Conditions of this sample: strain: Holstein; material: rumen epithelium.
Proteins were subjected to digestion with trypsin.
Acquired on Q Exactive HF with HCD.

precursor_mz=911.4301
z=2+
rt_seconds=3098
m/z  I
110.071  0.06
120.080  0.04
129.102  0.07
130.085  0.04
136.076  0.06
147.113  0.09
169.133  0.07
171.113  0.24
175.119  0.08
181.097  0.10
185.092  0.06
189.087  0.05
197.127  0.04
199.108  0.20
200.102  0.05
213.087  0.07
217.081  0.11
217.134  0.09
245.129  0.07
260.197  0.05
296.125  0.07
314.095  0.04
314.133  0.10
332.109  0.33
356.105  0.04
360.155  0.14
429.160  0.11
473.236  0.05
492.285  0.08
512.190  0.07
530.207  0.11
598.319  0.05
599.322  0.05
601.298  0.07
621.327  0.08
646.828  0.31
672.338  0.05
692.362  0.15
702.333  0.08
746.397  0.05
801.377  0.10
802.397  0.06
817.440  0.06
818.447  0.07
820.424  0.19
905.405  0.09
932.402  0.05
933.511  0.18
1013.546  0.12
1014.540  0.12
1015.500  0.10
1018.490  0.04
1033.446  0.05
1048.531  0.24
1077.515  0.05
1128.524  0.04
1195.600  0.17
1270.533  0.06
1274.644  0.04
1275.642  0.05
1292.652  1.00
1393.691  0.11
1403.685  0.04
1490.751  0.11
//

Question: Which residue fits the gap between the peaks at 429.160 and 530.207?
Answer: The step is 101.047; threonine (T) has residue mass 101.048 and matches it.

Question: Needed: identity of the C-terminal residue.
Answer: Lysine (K).

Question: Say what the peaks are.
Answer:
mz,ion
147.113,y1
260.197,y2
492.285,y4
621.327,y5
692.362,y6
820.424,y7
933.511,y8
1048.531,y9
1195.600,y10
1292.652,y11
646.828,y11 2+
1393.691,y12
1490.751,y13
217.081,b2
332.109,b3
429.160,b4
530.207,b5
129.102,y1-H2O
130.085,y1-NH3
1274.644,y11-H2O
314.095,b3-H2O
189.087,a2
171.113,int PT-CO
181.097,int PT-H2O
185.092,int DP-CO
199.108,int PT
200.102,int QA
213.087,int DP
217.134,int PF-CO
245.129,int PF
296.125,int DPT-H2O
314.133,int DPT
360.155,int PFD
473.236,int PFDI
601.298,int PFDIQ
672.338,int PFDIQA
120.080,imm. F
1275.642,y11-H2O iso1

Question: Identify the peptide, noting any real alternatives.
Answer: TDDPTPFDIQAEMTLK
Chance of being right: 99%

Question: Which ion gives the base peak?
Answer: m/z 1292.652, ion y11, the last 11 residues (PFDIQAEMTLK), charge 1+.

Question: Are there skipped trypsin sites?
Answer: The peptide contains none.

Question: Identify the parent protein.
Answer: Carbonyl reductase (NADPH) (CBR3, Q0VC97), residues 97 to 112.